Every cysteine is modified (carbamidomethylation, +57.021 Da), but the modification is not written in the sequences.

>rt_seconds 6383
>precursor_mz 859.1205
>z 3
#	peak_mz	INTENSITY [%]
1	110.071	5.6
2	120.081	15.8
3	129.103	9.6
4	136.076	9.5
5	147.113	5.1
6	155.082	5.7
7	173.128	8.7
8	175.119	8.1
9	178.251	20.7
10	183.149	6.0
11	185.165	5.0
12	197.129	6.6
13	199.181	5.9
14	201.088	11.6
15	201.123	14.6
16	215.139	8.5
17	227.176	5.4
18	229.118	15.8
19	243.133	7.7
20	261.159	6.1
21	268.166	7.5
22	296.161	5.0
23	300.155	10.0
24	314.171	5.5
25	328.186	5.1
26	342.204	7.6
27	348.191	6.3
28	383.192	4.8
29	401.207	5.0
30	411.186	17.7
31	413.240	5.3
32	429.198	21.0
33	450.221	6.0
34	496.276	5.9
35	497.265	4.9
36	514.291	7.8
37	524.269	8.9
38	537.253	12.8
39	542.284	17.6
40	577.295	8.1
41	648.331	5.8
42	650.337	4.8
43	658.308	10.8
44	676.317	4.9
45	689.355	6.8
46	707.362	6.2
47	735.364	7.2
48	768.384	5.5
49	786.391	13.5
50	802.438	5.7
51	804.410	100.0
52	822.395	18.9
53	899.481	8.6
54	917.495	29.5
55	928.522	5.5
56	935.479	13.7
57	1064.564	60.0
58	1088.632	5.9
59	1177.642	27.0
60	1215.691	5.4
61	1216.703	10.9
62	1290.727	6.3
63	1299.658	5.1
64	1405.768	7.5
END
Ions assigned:
129.103 → y1-H2O
147.113 → y1
261.159 → y2
348.191 → y3
577.295 → y6
648.331 → y7
735.364 → y8
822.395 → y9
935.479 → y10
1299.658 → b12
Best match: EMVQQGLITLADVEIISSAGTASNK (fairly confident, 90%)
Formula: C109H187N29O40S
Precursor mass error: +7.2 ppm
Explained intensity: 12%
Backbone bonds with an ion: 9 of 24
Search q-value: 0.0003
Another precursor seems to contribute: EALDLIFLPGLSTSDK (2+), giving b2 201.088, b3 314.171, b4 429.198, y4 450.221, y5 537.253, b5 542.284, y6 650.337, y7 707.362, b7 802.438, y8 804.410, y9 917.495, y10 1064.564, y11 1177.642, y12 1290.727

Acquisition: The sample originates from Moorella thermoacetica ATCC 39073. Sample conditions: strain: ATCC 39073. The peptides result from digestion with trypsin. The peptide ions were fragmented by HCD; the mass spectrometer was Orbitrap Fusion Lumos.